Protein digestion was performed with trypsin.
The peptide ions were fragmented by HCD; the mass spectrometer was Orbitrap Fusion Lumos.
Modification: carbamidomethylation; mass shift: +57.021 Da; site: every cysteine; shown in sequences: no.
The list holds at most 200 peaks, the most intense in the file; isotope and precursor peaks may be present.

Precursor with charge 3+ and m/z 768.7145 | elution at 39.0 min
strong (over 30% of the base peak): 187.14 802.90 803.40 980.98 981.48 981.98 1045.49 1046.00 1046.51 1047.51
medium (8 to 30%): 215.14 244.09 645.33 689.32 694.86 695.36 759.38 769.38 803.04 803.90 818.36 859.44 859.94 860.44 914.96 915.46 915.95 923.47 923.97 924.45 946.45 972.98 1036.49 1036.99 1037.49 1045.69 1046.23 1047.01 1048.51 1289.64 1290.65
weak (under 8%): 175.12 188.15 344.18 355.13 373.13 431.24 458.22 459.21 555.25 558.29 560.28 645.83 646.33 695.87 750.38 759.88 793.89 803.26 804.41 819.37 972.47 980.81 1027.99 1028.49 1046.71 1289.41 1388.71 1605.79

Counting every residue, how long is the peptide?
A total of 18 residues.

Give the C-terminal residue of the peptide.
R = arginine.

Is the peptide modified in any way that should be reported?
Yes. Mods: a diglycine remnant of ubiquitin on K10.

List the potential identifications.
1. TLEDQLSEVK(+114.04)TKEEEQQR | 0.95

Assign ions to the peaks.
187.14 a2
1045.49 y16^2+
1046.00 y16^2+ iso1
802.90 y12^2+
1046.51 y16^2+ iso2
803.40 y12^2+ iso1
980.98 y15^2+
981.48 y15^2+ iso1
981.98 y15^2+ iso2
859.44 y13^2+
859.94 y13^2+ iso1
215.14 b2
1036.99 y16-H2O^2+ iso1
803.90 y12^2+ iso2
1037.49 y16-H2O^2+ iso2
1289.64 y9
914.96 y14-NH3^2+
1036.49 y16-H2O^2+
923.47 y14^2+
818.36 y6
915.46 y14-NH3^2+ iso1
694.86 y10^2+
860.44 y13^2+ iso2
645.33 y9^2+
1047.01 y16^2+ iso3
689.32 y5
946.45 y7
695.36 y10^2+ iso1
1290.65 y9 iso1
759.38 y11^2+
244.09 int(DQ)
972.98 y15-NH3^2+ iso1
645.83 y9^2+ iso1
972.47 y15-NH3^2+
188.15 a2 iso1
373.13 int(EDQ)
759.88 y11^2+ iso1
1388.71 y10
793.89 y12-H2O^2+
750.38 y11-H2O^2+
175.12 y1
560.28 y4
355.13 int(EDQ-H2O)
431.24 y3
819.37 y6 iso1
646.33 y9^2+ iso2
344.18 b3
695.87 y10^2+ iso2
558.29 int(SEVK(+114.04))
458.22 int(QLSE)
459.21 b4

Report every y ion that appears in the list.
y1, y3, y4, y5, y6, y7, y9, y10, y11, y12, y13, y14, y15 and y16.

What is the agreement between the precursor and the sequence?
Theoretical m/z = 768.7153, thus error = -1.1 ppm.

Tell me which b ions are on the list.
b2, b3 and b4.

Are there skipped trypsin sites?
No cut occurred after K12, so the count is 1.